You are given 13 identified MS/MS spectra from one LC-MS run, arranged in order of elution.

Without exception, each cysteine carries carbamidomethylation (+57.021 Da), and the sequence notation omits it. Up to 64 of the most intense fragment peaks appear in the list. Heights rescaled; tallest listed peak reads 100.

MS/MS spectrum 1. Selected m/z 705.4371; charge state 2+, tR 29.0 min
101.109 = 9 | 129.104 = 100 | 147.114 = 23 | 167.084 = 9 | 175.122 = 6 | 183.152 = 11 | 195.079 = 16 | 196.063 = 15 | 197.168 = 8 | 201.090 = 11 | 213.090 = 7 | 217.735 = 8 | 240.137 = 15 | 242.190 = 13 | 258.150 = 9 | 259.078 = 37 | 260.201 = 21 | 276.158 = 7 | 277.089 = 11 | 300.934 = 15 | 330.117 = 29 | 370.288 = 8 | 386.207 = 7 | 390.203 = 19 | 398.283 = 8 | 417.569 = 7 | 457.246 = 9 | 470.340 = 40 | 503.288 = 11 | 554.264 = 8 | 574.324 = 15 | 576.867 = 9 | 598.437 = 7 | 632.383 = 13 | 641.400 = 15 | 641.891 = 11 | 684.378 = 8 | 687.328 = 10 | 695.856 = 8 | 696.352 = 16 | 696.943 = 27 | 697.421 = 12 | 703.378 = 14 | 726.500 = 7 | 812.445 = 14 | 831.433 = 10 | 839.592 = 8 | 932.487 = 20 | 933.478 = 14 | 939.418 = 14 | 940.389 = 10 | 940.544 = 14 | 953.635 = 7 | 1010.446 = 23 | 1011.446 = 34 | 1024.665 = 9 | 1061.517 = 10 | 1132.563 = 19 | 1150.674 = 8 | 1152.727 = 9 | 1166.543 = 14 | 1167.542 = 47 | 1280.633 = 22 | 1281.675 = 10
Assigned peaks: 101.109 a1+, 129.104 y1-H2O+, 147.114 y1+, 240.137 b2-H2O+, 242.190 y2-H2O+, 258.150 b2+, 260.201 y2+, 386.207 b3+, 457.246 b4+, 470.340 y4+, 554.264 b5-NH3+, 576.867 y10++, 598.437 y5+, 632.383 b11++, 684.378 b6+, 726.500 y6+, 812.445 b7+, 953.635 y8+, 1024.665 y9+, 1150.674 b10+, 1152.727 y10+
Proposed peptides:
- KEQANIQKPLLK (prob. 99%)
Modified residues: none
Measured neutral mass: 1408.860 Da
Further peaks fit a co-eluting peptide: EM[Oxidation]AETQEALNEK, 2+, precursor 704.82. Ions: 276.158 y2+, 277.089 b2+, 390.203 y3+, 503.288 y4+, 574.324 y5+, 831.433 y7+, 932.487 y8+, 1132.563 y10+

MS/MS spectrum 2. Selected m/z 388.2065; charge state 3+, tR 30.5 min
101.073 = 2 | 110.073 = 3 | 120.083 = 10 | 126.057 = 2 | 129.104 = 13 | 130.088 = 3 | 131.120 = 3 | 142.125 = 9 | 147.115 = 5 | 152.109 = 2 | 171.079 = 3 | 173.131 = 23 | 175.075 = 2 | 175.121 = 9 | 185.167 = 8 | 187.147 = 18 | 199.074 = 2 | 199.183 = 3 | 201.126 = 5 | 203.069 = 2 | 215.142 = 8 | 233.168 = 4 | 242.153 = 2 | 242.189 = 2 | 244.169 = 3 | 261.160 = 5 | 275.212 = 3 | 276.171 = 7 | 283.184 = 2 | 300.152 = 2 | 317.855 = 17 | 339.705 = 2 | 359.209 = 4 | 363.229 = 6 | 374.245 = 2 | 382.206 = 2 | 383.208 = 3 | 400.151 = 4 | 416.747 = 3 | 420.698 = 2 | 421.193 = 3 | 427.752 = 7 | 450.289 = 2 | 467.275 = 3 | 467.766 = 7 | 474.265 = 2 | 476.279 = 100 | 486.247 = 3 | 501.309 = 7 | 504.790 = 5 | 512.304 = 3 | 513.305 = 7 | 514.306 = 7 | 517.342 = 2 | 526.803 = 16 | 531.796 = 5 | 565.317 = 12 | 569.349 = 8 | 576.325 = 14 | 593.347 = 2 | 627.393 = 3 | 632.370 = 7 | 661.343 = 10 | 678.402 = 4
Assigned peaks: 101.073 a1+, 129.104 y1-H2O+, 130.088 y1-NH3+, 147.115 y1+, 199.074 b2-NH3+, 275.212 y2+, 382.206 parent-H2O+++, 400.151 b4-H2O+, 416.747 y7++, 474.265 y8++, 517.342 y4+, 632.370 y5+
Proposed peptides:
- QSDSLDELKK (prob. 90%)
Modified residues: none
Measured neutral mass: 1161.598 Da

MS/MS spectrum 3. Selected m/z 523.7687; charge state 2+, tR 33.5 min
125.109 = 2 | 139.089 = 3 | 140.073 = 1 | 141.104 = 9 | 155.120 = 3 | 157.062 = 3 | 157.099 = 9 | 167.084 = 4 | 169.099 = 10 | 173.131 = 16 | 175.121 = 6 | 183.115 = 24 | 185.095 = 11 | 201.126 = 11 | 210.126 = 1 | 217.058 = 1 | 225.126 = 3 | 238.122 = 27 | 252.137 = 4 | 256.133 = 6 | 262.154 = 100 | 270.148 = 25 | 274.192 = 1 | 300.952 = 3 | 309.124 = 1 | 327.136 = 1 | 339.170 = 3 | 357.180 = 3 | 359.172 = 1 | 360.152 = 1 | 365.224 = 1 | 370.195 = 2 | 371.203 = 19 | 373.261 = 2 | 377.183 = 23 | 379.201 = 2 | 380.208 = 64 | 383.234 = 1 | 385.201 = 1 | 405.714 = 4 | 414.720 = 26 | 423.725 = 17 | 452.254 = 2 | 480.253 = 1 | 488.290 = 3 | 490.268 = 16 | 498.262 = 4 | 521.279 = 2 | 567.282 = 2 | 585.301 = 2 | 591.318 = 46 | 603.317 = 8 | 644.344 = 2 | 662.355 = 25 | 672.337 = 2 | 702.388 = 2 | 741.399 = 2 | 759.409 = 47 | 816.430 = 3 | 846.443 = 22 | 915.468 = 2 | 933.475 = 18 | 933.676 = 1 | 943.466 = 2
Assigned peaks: 175.121 y1+, 274.192 y2+, 327.136 b3-H2O+, 373.261 y3+, 488.290 y4+, 603.317 y5+, 702.388 y6+, 816.430 y7+
Proposed peptides:
- ETNVDDVVR (prob. 90%)
Modified residues: none
Measured neutral mass: 1045.523 Da

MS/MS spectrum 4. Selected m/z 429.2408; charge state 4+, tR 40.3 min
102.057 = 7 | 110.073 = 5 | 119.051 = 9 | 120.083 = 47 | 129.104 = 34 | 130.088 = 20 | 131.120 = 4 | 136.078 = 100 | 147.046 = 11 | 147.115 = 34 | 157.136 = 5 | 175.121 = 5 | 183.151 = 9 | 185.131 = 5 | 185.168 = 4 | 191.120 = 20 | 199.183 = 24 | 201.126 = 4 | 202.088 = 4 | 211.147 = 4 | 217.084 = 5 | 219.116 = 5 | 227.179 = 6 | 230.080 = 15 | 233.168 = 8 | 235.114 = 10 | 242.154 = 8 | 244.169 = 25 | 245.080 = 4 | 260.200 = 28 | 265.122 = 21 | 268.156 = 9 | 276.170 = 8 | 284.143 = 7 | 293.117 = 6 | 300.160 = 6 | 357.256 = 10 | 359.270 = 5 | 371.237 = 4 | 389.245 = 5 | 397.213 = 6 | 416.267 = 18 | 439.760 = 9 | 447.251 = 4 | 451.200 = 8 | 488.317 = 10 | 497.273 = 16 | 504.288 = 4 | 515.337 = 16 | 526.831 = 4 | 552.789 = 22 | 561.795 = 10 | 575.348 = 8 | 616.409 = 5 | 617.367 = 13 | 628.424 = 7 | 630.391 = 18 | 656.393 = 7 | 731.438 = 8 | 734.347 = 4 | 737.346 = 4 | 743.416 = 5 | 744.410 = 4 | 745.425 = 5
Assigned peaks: 102.057 imm(E), 110.073 imm(H), 120.083 imm(F), 129.104 y1-H2O+, 130.088 y1-NH3+, 147.115 y1+, 191.120 a2+, 219.116 b2+, 260.200 y2+, 359.270 y3+, 371.237 y7-H2O++, 488.317 y4+, 561.795 b10-NH3++, 575.348 y5+
Proposed peptides:
- AFINHDKELASEVIK (prob. 90%)
Modified residues: none
Measured neutral mass: 1712.934 Da

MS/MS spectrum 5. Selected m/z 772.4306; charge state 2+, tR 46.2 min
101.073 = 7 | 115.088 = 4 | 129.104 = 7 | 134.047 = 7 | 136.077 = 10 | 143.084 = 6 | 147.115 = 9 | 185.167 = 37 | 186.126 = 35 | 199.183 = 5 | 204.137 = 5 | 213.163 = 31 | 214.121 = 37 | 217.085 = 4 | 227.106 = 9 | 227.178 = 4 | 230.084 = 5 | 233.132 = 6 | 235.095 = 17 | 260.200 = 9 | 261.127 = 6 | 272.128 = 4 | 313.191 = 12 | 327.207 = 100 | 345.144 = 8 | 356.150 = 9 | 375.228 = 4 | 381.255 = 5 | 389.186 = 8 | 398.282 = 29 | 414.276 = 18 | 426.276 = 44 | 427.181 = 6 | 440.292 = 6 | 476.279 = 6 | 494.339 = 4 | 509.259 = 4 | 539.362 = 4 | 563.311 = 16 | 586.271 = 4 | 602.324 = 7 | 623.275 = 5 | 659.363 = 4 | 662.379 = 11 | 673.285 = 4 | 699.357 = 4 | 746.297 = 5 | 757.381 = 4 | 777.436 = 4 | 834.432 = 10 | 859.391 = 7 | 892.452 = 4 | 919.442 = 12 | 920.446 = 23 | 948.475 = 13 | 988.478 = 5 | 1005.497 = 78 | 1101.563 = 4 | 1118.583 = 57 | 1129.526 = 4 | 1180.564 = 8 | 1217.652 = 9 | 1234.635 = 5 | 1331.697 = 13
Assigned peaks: 129.104 y1-H2O+, 147.115 y1+, 185.167 a2+, 186.126 internal VN-CO, 213.163 b2+, 214.121 internal VN, 217.085 internal TD, 260.200 y2+, 272.128 internal GDV, 313.191 internal VNV, 327.207 b3+, 375.228 y3+, 398.282 a4+, 426.276 b4+, 476.279 y4+, 539.362 b5+, 563.311 y5+, 662.379 y6+, 834.432 y8+, 948.475 y9+, 988.478 y10-NH3+, 1005.497 y10+, 1101.563 y11-NH3+, 1118.583 y11+, 1217.652 y12+, 1331.697 y13+
Proposed peptides:
- IVNVIGNGDVSTDIK (prob. 99%)
Modified residues: none
Measured neutral mass: 1542.847 Da
Further peaks fit a co-eluting peptide: LGYDHLGYPYQTD, 2+, precursor 771.36. Ions: 134.047 y1+, 235.095 y2+, 586.271 b5+, 623.275 y5+, 699.357 b6+, 919.442 b8+

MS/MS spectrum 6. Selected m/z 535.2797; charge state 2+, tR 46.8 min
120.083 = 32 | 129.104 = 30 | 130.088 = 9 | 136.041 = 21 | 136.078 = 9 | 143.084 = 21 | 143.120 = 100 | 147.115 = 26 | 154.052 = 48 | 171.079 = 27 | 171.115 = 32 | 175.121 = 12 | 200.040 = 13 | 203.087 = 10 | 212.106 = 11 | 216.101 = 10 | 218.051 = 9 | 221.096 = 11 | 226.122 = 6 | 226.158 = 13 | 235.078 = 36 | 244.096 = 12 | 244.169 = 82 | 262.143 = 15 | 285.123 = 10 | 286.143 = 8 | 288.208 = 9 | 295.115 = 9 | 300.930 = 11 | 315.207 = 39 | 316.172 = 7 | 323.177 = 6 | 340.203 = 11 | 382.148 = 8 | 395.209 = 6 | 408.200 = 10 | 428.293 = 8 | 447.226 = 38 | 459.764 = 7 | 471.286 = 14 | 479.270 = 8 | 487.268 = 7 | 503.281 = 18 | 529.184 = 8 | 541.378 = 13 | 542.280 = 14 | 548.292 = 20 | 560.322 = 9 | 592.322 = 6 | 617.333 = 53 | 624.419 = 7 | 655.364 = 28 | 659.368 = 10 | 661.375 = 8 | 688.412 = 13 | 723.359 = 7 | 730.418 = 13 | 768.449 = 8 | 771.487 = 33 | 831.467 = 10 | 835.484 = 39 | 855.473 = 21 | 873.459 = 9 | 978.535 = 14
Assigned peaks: 120.083 imm(F), 129.104 y1-H2O+, 130.088 y1-NH3+, 147.115 y1+, 171.079 b2-CH4SO+, 226.158 y2-H2O+, 235.078 b2+, 244.169 y2+, 315.207 y3+, 382.148 b3+, 408.200 internal FM[Oxidation]L, 428.293 y4+, 503.281 parent-CH4SO++, 529.184 b4+, 541.378 y5+, 624.419 y6-CH4SO+, 688.412 y6+, 771.487 y7-CH4SO+, 835.484 y7+
Proposed peptides:
- SM[Oxidation]FM[Oxidation]LLAPK (prob. 99%)
Modified residues: oxidation on M2 and oxidation on M4
Measured neutral mass: 1068.545 Da
Further peaks fit a co-eluting peptide: GIDPNKFTIGIGQDK, 3+, precursor 534.96. Ions: 171.115 b2+, 262.143 y2+, 286.143 b3+, 447.226 y4+, 617.333 y6+, 730.418 y7+, 831.467 y8+, 873.459 b8+, 978.535 y9+

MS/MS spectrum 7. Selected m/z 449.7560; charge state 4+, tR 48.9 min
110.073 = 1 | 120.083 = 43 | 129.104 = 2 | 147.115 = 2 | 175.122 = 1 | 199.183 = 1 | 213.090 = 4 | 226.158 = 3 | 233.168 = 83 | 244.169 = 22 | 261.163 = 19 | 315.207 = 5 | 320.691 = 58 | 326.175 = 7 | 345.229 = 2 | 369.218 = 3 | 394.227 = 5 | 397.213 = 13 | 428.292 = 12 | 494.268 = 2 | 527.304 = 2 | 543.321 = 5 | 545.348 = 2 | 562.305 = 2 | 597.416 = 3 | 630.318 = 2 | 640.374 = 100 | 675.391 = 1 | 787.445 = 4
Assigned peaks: 110.073 imm(H), 175.122 y1+, 527.304 y9++, 597.416 y5+, 630.318 b6+
Proposed peptides:
- KSDLDALSMTHPILVR (prob. 90%)
Modified residues: none
Measured neutral mass: 1794.995 Da

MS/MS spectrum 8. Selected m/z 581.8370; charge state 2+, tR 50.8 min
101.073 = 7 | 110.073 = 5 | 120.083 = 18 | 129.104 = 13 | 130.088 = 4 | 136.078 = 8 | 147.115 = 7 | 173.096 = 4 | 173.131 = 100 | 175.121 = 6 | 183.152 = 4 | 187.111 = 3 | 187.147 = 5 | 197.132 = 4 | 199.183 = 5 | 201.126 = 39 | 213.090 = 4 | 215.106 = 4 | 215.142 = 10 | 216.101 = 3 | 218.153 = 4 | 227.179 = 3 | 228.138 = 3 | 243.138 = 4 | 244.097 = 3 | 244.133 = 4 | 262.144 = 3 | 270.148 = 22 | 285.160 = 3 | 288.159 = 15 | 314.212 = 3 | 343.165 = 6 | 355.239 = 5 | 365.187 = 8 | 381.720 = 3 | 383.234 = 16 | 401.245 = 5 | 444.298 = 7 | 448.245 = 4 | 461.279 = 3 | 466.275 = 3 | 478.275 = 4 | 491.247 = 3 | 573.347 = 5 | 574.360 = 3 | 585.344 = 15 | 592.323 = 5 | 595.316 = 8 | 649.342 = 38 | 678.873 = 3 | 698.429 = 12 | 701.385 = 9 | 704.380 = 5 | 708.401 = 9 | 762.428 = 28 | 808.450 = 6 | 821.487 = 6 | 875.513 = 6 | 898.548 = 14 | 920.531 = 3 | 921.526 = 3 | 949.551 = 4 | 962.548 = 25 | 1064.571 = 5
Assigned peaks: 129.104 y1-H2O+, 130.088 y1-NH3+, 147.115 y1+, 173.131 a2+, 199.183 internal LL-CO, 201.126 b2+, 218.153 y2+, 227.179 internal LL, 228.138 internal NI, 270.148 b3-H2O+, 285.160 internal LGN, 288.159 b3+, 314.212 internal ISL, 365.187 y3+, 381.720 y7++, 383.234 b4-H2O+, 401.245 b4+, 478.275 y4+, 585.344 y6-CH4SO+, 592.323 y5+, 649.342 y6+, 698.429 y7-CH4SO+, 762.428 y7+, 875.513 y8+, 898.548 y9-CH4SO+, 962.548 y9+
Proposed peptides:
- SISLLGNIM[Oxidation]AK (prob. 99%)
Modified residues: oxidation on M9
Measured neutral mass: 1161.659 Da

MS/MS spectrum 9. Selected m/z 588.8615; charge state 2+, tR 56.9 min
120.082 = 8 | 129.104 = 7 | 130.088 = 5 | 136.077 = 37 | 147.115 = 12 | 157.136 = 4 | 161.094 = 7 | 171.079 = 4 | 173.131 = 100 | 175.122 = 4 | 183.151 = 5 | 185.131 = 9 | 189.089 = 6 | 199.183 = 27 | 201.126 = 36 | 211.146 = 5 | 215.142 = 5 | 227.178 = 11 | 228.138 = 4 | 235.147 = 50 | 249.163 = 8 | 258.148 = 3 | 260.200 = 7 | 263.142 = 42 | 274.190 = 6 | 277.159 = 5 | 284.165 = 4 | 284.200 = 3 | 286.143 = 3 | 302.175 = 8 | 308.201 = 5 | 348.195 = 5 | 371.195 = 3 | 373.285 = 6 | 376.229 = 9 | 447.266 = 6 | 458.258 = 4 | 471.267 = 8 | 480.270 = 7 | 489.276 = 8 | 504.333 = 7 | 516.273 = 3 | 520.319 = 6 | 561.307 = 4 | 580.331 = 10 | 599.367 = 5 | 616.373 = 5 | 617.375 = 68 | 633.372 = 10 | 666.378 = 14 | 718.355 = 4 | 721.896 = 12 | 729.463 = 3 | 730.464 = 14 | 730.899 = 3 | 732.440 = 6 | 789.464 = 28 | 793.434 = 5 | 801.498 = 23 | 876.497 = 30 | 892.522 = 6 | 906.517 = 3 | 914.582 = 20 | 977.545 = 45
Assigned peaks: 129.104 y1-H2O+, 130.088 y1-NH3+, 136.077 imm(Y), 147.115 y1+, 235.147 a2+, 263.142 b2+, 308.201 internal LPP, 348.195 internal YIA, 376.229 b3+, 447.266 b4+, 471.267 internal PPLY, 520.319 y4+, 617.375 y5+, 730.464 y6+, 801.498 y7+, 914.582 y8+
Proposed peptides:
- VYIALPPLYK (prob. 98%)
Modified residues: none
Measured neutral mass: 1175.708 Da
Further peaks fit a co-eluting peptide: SLTSGVEMLLK, 2+, precursor 589.34. Ions: 201.126 b2+, 260.200 y2+, 302.175 b3+, 373.285 y3+, 633.372 y5+, 732.440 y6+, 789.464 y7+, 876.497 y8+, 977.545 y9+

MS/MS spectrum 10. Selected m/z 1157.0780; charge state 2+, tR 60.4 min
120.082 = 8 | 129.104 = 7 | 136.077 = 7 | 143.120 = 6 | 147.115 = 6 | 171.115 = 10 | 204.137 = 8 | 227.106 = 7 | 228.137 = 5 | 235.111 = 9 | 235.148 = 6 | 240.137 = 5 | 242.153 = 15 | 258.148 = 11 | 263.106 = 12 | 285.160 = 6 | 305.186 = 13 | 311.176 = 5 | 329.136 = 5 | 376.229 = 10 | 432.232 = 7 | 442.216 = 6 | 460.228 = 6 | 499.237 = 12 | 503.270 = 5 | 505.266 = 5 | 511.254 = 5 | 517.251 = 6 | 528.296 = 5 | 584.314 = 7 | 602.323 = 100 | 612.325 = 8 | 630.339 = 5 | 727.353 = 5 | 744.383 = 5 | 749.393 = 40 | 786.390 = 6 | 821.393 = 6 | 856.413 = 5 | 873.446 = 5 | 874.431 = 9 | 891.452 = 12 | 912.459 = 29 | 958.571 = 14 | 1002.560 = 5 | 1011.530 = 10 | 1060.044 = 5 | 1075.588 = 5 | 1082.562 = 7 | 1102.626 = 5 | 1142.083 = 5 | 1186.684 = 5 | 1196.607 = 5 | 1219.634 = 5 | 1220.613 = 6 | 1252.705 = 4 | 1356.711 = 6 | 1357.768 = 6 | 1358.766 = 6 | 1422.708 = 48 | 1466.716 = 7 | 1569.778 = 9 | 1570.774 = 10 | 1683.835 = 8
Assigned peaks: 120.082 imm(F), 129.104 y1-H2O+, 136.077 imm(Y), 143.120 a2+, 147.115 y1+, 171.115 b2+, 204.137 y2+, 227.106 internal PE, 228.137 internal LN, 240.137 b3-H2O+, 242.153 internal AGL, 258.148 b3+, 285.160 internal GLN, 305.186 y3+, 432.232 a5+, 442.216 b5-H2O+, 460.228 b5+, 499.237 b6-H2O+, 505.266 y5+, 511.254 internal PENAV, 517.251 b6+, 584.314 y6-H2O+, 602.323 y6+, 612.325 b7-H2O+, 630.339 b7+, 727.353 b8-NH3+, 744.383 b8+, 749.393 y7+, 873.446 b9-H2O+, 874.431 b9-NH3+, 891.452 b9+, 912.459 y8+, 1011.530 y9+, 1082.562 y10+, 1196.607 y11+, 1422.708 y13+, 1569.778 y14+, 1570.774 y14+ iso1, 1683.835 y15+
Proposed peptides:
- GLSMAGLNFPENAVYFPEATGK (prob. 99%)
Modified residues: none
Measured neutral mass: 2312.141 Da

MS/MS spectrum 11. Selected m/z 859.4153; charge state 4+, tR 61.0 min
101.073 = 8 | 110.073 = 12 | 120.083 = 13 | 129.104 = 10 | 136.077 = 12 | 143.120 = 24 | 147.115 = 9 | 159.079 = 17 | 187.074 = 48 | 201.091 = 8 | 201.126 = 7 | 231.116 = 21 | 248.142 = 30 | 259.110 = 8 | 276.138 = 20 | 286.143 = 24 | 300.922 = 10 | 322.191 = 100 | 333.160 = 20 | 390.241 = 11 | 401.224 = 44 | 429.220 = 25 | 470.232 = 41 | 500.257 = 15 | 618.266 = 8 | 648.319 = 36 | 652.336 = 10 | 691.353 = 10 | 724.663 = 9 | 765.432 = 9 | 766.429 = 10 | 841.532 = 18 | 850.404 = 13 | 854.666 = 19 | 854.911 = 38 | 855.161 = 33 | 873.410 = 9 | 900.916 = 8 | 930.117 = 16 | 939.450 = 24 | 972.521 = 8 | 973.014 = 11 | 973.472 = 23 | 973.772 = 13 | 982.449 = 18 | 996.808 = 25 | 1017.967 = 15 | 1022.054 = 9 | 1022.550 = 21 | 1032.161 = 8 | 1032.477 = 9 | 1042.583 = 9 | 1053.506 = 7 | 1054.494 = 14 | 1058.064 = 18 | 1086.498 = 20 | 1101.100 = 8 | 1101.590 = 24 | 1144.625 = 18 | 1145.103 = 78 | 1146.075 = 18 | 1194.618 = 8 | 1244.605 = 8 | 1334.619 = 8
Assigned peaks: 101.073 imm(Q), 110.073 imm(H), 120.083 imm(F), 136.077 imm(Y), 259.110 b2-H2O+, 276.138 y5++, 322.191 y2+, 429.220 b4-H2O+, 470.232 y9++, 500.257 b5-H2O+, 648.319 y6+, 724.663 y20+++, 854.911 parent-H2O++++, 855.161 parent-NH3++++, 873.410 y24+++, 900.916 y17++, 930.117 y26+++, 939.450 y9+, 982.449 y18++, 996.808 y28+++, 1017.967 y19++, 1053.506 y30+++, 1054.494 y10+, 1086.498 y20++
Proposed peptides:
- EFGIAEGLMTTIHAYTGDQMTLDGPHPGGDFR (prob. 90%)
Modified residues: none
Measured neutral mass: 3433.632 Da
Further peaks fit a co-eluting peptide: DAVSSAVNQTPDKFAYLIFDSGVK, 3+, precursor 858.12. Ions: 147.115 y1+, 187.074 b2+, 286.143 b3+, 390.241 y4+, 652.336 y6+, 973.472 b10+

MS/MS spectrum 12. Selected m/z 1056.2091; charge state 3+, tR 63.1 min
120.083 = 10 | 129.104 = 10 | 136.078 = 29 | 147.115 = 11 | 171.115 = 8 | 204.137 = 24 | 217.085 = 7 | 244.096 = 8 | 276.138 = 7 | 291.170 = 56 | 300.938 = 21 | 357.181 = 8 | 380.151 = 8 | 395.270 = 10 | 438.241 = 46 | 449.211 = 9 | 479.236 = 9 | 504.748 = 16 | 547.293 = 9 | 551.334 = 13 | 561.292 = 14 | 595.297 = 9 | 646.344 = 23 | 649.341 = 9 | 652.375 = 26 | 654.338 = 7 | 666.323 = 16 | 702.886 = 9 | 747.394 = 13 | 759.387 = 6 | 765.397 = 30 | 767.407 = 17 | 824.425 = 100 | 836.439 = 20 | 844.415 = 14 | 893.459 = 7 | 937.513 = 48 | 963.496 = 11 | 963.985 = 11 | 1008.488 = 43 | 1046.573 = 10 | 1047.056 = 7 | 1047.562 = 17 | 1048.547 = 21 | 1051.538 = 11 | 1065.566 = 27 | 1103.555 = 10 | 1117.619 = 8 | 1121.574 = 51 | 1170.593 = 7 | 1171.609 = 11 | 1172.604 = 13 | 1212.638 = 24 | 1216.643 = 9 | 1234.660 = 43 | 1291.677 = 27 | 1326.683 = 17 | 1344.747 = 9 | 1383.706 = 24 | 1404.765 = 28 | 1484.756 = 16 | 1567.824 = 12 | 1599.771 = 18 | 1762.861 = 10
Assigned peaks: 120.083 imm(F), 129.104 y1-H2O+, 136.078 imm(Y), 147.115 y1+, 171.115 internal AV, 204.137 y2+, 217.085 internal DT, 244.096 internal AGD, 276.138 internal FQ, 291.170 y3+, 357.181 internal AGDI, 380.151 internal YDT, 438.241 y4+, 449.211 internal GLYD, 504.748 b10++, 561.292 b11++, 595.297 b5+, 646.344 b13++, 652.375 y6+, 666.323 b6+, 702.886 b14++, 747.394 b7-H2O+, 765.397 b7+, 767.407 y7+, 824.425 y8+, 836.439 b8+, 893.459 b9+, 937.513 y9+, 1008.488 b10+, 1047.562 y10-H2O+, 1048.547 y10-NH3+, 1051.538 b20++, 1065.566 y10+, 1103.555 b11-H2O+, 1121.574 b11+, 1212.638 y11+, 1216.643 b12-H2O+, 1234.660 b12+, 1291.677 b13+, 1326.683 y12+, 1383.706 y13+, 1404.765 b14+, 1484.756 y14+, 1567.824 b15+, 1599.771 y15+, 1762.861 y16+
Proposed peptides:
- ETVQHAVAGDIIGLYDTGNFQIGDTLFSGK (prob. 99%)
Modified residues: none
Measured neutral mass: 3165.605 Da

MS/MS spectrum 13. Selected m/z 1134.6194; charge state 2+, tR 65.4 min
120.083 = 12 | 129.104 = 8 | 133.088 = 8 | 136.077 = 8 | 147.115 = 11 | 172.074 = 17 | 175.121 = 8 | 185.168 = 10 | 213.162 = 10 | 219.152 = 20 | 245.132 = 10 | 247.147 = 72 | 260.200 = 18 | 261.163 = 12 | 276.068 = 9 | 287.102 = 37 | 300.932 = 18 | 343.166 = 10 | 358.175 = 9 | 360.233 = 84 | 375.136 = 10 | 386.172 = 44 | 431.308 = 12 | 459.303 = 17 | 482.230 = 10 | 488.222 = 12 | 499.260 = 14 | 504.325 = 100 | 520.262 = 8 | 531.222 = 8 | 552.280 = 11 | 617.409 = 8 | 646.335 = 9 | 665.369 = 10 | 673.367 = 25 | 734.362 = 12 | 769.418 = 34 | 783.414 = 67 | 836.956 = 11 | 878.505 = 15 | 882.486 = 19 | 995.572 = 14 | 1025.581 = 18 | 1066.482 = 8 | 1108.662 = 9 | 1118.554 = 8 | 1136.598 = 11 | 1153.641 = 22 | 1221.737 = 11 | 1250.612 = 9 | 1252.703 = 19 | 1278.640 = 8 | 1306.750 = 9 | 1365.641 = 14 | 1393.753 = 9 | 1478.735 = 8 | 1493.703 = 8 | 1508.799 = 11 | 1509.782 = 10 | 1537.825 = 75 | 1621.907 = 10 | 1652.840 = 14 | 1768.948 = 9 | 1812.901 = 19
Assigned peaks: 120.083 imm(F), 129.104 y1-H2O+, 136.077 imm(Y), 147.115 y1+, 343.166 b3+, 488.222 b4-H2O+, 783.414 y7+, 882.486 y8+, 995.572 y9+, 1108.662 y10+, 1221.737 y11+
Proposed peptides:
- VDQYGAQADVLLLVPTFGYAK (prob. 90%)
Modified residues: none
Measured neutral mass: 2267.224 Da
Further peaks fit a co-eluting peptide: NGDVIFLDSGTTTSELIPFIK, 2+, precursor 1134.09. Ions: 172.074 b2+, 260.200 y2+, 287.102 b3+, 386.172 b4+, 499.260 b5+, 504.325 y4+, 617.409 y5+, 1306.750 y12+, 1508.799 y14+

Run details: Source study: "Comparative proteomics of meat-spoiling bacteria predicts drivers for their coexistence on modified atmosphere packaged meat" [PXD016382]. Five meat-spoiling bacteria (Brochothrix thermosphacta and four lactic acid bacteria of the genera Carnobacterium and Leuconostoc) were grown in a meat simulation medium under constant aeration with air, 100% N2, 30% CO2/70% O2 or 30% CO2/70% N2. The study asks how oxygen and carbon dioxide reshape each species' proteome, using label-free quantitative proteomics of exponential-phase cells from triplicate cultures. Conditions of this sample: material: bacterial cells; medium: meat simulation medium; time: exponential growth phase. The peptides result from digestion with trypsin. MS2 spectra: HCD, acquired on Q Exactive HF-X.